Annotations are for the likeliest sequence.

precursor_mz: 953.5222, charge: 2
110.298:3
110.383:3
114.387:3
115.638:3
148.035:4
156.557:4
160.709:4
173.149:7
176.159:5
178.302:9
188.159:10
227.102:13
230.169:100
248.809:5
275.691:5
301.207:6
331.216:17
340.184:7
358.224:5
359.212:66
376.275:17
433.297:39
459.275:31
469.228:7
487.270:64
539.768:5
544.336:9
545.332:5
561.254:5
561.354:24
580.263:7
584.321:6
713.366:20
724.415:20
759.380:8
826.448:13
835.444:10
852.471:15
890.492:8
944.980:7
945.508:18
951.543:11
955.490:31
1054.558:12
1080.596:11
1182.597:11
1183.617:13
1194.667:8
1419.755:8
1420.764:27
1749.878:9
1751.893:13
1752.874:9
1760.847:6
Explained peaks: int(PE) = 227.10; tag ion = 230.17; a1 = 331.22; int(PEL) = 340.18; b1 = 359.21; y1 = 376.28; y2 = 433.30; a2 = 459.28; int(PELE) = 469.23; b2 = 487.27; y3 = 561.35; b3 = 584.32; b4 = 713.37; y4 = 724.42; b5 = 826.45; y5-NH3 = 835.44; y5 = 852.47; y6 = 951.54; b6 = 955.49; b7 = 1054.56; y7 = 1080.60; y10 = 1419.76
Peptide: [+229.1629]-EQPELEVQYQGK[+229.1629] (very strong)
Monoisotopic mass: 1905.0249 Da
Error: +2.6 ppm
Backbone bonds with an ion: 11 of 11
Observed mass: 1905.030 Da
Order taken from the database: none

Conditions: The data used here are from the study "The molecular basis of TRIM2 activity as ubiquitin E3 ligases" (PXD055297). Organisms in this study: Homo sapiens and Mus musculus. Recorded for this sample: method: TMT isobaric labelling, high pH reversed-phase fractionation, nanoLC-MS/MS DDA; fraction: fraction 7. Proteins were subjected to digestion with trypsin. Fragmentation was carried out by HCD.